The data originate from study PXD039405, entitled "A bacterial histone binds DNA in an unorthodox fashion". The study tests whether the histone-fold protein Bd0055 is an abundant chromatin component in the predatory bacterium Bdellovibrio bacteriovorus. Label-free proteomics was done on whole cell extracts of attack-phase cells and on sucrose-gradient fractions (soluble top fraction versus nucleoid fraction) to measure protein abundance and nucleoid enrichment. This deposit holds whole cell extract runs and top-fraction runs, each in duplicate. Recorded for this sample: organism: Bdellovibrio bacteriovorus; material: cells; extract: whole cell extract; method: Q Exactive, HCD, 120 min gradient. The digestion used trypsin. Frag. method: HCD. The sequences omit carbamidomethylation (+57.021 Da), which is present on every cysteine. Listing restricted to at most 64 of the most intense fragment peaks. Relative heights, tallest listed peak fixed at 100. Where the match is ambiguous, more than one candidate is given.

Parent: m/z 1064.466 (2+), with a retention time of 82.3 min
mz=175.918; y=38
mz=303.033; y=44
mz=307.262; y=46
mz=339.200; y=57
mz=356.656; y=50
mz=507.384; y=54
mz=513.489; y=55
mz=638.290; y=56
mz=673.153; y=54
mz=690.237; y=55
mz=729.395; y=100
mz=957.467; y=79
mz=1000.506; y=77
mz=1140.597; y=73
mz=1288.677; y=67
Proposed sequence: GYTDDTGSQM(ox)VNNPLSEQR - about even, 60%
Interpreted peaks:
ion	m/z
y(6)	729.395
y(8)	957.467